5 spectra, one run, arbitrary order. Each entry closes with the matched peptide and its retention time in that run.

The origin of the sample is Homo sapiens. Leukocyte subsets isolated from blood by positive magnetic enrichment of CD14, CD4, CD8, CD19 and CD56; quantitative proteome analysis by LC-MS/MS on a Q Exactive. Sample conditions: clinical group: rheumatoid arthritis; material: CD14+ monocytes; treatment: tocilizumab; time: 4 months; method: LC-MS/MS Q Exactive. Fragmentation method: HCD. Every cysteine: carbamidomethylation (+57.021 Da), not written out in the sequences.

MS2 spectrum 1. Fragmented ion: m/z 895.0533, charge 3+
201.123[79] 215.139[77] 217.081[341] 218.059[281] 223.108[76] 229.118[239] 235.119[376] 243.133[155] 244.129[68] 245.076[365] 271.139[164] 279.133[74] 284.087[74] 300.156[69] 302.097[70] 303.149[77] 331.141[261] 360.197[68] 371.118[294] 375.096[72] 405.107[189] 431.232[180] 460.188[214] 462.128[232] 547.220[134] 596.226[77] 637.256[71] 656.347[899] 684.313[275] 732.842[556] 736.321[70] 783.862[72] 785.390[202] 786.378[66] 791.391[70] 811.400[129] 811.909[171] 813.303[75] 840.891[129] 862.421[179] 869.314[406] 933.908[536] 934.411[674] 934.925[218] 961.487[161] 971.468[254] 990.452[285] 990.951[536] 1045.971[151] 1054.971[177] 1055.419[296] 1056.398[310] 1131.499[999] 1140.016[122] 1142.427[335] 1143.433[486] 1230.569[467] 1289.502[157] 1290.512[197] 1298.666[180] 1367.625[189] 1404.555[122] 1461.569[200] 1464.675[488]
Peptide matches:
* DECGLELGEDTPHVCWEPQAQGR, 99%
Annotated peaks: [(215.14, "internal-LE-CO"), (217.08, "a2"), (218.06, "internal-CG"), (235.12, "internal-PH"), (243.13, "internal-LE"), (245.08, "b2"), (284.09, "internal-GED-H2O"), (300.16, "internal-GLE"), (302.10, "internal-GED"), (331.14, "internal-CGL"), (360.20, "y3"), (405.11, "b3"), (431.23, "y4"), (460.19, "internal-ECGL"), (462.13, "b4"), (656.35, "y6"), (684.31, "y11^2"), (732.84, "y12^2"), (785.39, "y7"), (933.91, "y16^2"), (934.41, "y16^2 M+1"), (971.47, "y8"), (990.45, "y17^2"), (990.95, "y17^2 M+1"), (1045.97, "y18-H2O^2"), (1054.97, "y18^2"), (1131.50, "y9"), (1140.02, "y20^2"), (1230.57, "y10"), (1367.63, "y11"), (1464.68, "y12")]
Retention time: 66.8 min

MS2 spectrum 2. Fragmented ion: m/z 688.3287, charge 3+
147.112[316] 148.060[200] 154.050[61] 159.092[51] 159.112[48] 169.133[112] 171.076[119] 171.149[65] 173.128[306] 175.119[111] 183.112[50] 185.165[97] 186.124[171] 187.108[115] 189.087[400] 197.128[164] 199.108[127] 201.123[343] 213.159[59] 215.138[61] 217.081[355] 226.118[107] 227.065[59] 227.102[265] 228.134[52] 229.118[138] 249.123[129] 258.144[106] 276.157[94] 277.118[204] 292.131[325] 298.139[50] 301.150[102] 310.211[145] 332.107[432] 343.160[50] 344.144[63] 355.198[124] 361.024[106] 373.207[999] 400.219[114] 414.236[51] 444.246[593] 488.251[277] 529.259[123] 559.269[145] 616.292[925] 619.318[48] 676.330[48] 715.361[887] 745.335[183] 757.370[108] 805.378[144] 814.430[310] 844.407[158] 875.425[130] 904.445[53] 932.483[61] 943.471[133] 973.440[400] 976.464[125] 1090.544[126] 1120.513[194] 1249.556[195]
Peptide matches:
* SEDLGKDVEFEVVGDAPEK, 99%
Annotated peaks: [(147.11, "y1"), (186.12, "internal-GK"), (187.11, "y3^2"), (189.09, "a2"), (199.11, "internal-PE-CO"), (201.12, "internal-DL-CO"), (217.08, "b2"), (227.10, "internal-PE"), (229.12, "internal-DL"), (249.12, "internal-EF-CO"), (258.14, "y2-H2O"), (276.16, "y2"), (277.12, "internal-EF"), (298.14, "internal-APE"), (301.15, "internal-GKD"), (332.11, "b3"), (343.16, "internal-VGDA"), (344.14, "internal-DVE"), (355.20, "y3-H2O"), (373.21, "y3"), (400.22, "internal-GKDV"), (414.24, "internal-DLGK"), (444.25, "y4"), (559.27, "y5"), (616.29, "y6"), (715.36, "y7"), (745.34, "b7"), (814.43, "y8"), (844.41, "b8"), (943.47, "y9"), (973.44, "b9"), (1090.54, "y10"), (1120.51, "b10"), (1249.56, "b11")]
Retention time: 56.9 min

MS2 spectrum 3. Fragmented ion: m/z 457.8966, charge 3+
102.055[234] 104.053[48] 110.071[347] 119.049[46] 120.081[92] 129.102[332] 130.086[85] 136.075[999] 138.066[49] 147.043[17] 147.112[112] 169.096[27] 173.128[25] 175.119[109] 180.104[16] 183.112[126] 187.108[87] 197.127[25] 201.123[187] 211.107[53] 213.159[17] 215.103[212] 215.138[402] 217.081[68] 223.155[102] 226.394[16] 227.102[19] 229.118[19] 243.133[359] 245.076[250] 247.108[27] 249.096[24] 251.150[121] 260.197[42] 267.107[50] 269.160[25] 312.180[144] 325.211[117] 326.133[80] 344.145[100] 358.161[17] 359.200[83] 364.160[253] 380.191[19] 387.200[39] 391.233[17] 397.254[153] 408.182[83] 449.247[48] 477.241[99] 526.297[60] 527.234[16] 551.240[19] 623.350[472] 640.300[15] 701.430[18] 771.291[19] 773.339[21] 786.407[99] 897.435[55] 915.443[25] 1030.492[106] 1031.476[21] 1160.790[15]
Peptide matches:
* LEVDEYPEHIK, 99%
Annotated peaks: [(102.06, "immonium E"), (110.07, "immonium H"), (129.10, "y1-H2O"), (130.09, "y1-NH3"), (136.08, "immonium Y"), (147.11, "y1"), (187.11, "internal-VD-CO"), (201.12, "internal-EV-CO"), (211.11, "internal-EV-H2O"), (215.10, "internal-VD"), (215.14, "a2"), (217.08, "internal-DE-CO"), (223.16, "internal-HI-CO"), (227.10, "internal-PE"), (229.12, "internal-EV"), (243.13, "b2"), (245.08, "internal-DE"), (249.10, "internal-EH-H2O"), (251.15, "internal-HI"), (260.20, "y2"), (267.11, "internal-EH"), (312.18, "y5^2"), (326.13, "internal-EVD-H2O"), (344.15, "internal-EVD"), (364.16, "internal-PEH"), (380.19, "internal-EHI"), (397.25, "y3"), (477.24, "internal-PEHI"), (526.30, "y4"), (623.35, "y5"), (786.41, "y6"), (897.44, "y7-H2O"), (1030.49, "y8")]
Retention time: 33.0 min

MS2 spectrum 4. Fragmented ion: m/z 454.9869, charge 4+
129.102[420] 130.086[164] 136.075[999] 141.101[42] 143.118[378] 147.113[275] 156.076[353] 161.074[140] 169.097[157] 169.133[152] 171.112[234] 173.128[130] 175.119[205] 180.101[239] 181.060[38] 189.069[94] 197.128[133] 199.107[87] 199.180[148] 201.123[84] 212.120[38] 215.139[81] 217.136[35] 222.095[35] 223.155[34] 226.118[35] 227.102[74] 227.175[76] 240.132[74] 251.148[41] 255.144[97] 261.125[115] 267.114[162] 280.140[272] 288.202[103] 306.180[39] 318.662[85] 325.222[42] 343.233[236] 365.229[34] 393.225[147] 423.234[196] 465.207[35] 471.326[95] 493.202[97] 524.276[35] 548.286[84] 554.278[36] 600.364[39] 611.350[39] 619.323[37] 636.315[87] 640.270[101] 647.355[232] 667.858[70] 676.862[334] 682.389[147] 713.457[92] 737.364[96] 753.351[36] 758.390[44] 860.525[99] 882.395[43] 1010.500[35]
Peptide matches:
* LGMYPEEHFIEKPVK, 99%
Annotated peaks: [(129.10, "y1-H2O"), (130.09, "y1-NH3"), (136.08, "immonium Y"), (143.12, "a2"), (147.11, "y1"), (171.11, "b2"), (325.22, "y3-H2O"), (343.23, "y3"), (471.33, "y4"), (493.20, "internal-PEEH"), (600.36, "y5"), (619.32, "y10-H2O^2"), (640.27, "internal-PEEHF"), (667.86, "y11-H2O^2"), (676.86, "y11^2"), (713.46, "y6"), (753.35, "internal-PEEHFI"), (758.39, "y12^2"), (860.53, "y7")]
Retention time: 41.0 min

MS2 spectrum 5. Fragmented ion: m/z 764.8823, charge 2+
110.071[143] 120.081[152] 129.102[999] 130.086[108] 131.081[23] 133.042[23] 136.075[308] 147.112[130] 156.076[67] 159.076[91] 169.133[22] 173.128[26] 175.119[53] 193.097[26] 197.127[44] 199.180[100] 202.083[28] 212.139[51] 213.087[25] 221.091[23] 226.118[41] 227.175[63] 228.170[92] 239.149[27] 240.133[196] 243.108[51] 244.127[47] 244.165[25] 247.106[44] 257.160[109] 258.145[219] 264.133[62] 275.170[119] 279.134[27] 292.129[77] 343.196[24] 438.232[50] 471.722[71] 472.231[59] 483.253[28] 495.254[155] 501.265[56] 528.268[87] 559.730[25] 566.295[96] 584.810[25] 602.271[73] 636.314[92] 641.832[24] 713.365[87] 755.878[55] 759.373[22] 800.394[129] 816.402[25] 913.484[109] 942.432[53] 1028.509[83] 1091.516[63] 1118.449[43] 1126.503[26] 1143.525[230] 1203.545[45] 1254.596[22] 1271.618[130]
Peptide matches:
* GTVKDDLSFAGYQK, 99%
Annotated peaks: [(120.08, "immonium F"), (129.10, "y1-H2O"), (130.09, "y1-NH3"), (131.08, "a2"), (136.08, "immonium Y"), (147.11, "y1"), (159.08, "b2"), (193.10, "internal-GY-CO"), (221.09, "internal-GY"), (228.17, "internal-VK"), (240.13, "b3-H2O"), (244.13, "internal-KD"), (257.16, "y2-H2O"), (258.15, "b3"), (264.13, "internal-YQ-CO"), (275.17, "y2"), (292.13, "internal-YQ"), (343.20, "internal-VKD"), (438.23, "y3"), (483.25, "b5-H2O"), (495.25, "y4"), (501.27, "b5"), (566.30, "y5"), (636.31, "y11^2"), (713.37, "y6"), (755.88, "parent-H2O^2"), (800.39, "y7"), (816.40, "b8"), (913.48, "y8"), (1028.51, "y9"), (1091.52, "b11"), (1126.50, "y10-NH3"), (1143.53, "y10"), (1254.60, "b12"), (1271.62, "y11")]
Retention time: 38.8 min